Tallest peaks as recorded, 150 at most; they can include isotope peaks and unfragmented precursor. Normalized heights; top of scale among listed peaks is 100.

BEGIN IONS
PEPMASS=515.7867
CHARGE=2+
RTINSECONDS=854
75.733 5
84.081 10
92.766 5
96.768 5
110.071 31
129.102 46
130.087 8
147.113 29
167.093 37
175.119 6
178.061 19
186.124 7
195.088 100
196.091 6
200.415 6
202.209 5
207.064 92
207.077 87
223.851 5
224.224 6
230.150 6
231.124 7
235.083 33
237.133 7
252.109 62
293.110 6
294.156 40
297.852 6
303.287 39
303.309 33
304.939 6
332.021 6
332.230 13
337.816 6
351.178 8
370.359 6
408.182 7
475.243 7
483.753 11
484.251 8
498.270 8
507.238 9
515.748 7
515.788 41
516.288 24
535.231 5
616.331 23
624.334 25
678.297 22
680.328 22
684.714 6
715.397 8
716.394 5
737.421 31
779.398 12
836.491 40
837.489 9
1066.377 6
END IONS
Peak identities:
y1	147.113
y3	332.230
y5	624.334
y6	737.421
y7	836.491
b2	195.088
b3	294.156
y1-H2O	129.102
y1-NH3	130.087
a2	167.093
p++	515.788
imm K-NH3	84.081
imm H	110.071
b2 isotope	196.091
p++ isotope	516.288
y7 isotope	837.489
Potential peptides: {"GHVIYEGKK": "99%"}
PTMs: none; Elemental formula: C47H75N13O13; Monoisotopic mass: 1029.5607 Da; Precursor error: -1.8 ppm; Bonds covered: 5 of 8; Protein match: Nuclear receptor corepressor 2 (Ncor2, Q9WU42); Residues: 1235-1243; Observed mass: 1029.559 Da

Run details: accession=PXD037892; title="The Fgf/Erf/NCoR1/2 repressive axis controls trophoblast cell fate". The sample was taken from Mus musculus. Digestion protease: trypsin. Frag. method: HCD.